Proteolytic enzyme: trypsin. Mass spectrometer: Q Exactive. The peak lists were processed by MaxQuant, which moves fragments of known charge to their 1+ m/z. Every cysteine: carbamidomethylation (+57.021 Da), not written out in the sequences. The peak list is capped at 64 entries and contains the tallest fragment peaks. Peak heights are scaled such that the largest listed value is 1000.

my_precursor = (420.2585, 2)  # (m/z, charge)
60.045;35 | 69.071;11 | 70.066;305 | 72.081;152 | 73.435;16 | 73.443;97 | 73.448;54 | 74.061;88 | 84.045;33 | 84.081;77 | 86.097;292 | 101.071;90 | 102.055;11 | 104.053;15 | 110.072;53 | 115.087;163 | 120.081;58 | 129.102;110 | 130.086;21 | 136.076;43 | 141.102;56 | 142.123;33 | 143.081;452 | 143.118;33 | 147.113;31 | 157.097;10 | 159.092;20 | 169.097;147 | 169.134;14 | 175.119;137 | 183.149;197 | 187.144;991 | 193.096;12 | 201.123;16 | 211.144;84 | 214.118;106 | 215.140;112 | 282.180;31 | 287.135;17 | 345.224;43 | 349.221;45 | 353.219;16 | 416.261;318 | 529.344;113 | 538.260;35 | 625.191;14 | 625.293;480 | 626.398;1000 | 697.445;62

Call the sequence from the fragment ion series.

The 2+ precursor ion, m/z 420.2585, has neutral mass 838.502 Da.

y series (read from the C-terminus; start 19.018, water plus a proton):
y1 175.119: +156.101 = R
y3 345.224: +170.105 = a gap (could be A + V, or G + L/I, in either order)
y4 416.261: +71.037 = A
y5 529.344: +113.083 = L/I
y6 626.398: +97.054 = P
Last y ion to whole peptide (MH+): 213.11 = a gap (could be G + R, or N + V, in either order)

The b ions, taken from the N-terminus, build up from a proton (1.007):
b2 143.081: +142.074 = perhaps A + A
b3 214.118: +71.037 = A

These singly charged ions give only part of the sequence: <gap 142.074>APLA<gap 170.105>R. Any L could be I.

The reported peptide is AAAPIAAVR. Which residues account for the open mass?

142.074 Da is AA, whose residues add up to 142.074.
170.105 Da is AV, whose residues add up to 170.106.
The whole peptide comes to 838.502 Da, against 838.502 measured.

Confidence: confident
Peak identities: immonium P (70.066), immonium V (72.081), immonium L/I (86.097), a2 (115.087), internal AP-CO (141.102), b2 (143.081), internal AP (169.097), y1 (175.119), internal PI-CO (183.149), internal PI (211.144), b3 (214.118), internal API (282.180), y3 (345.224), y7²⁺ (349.221), internal AAPI (353.219), y4 (416.261), y5 (529.344), y6 (626.398)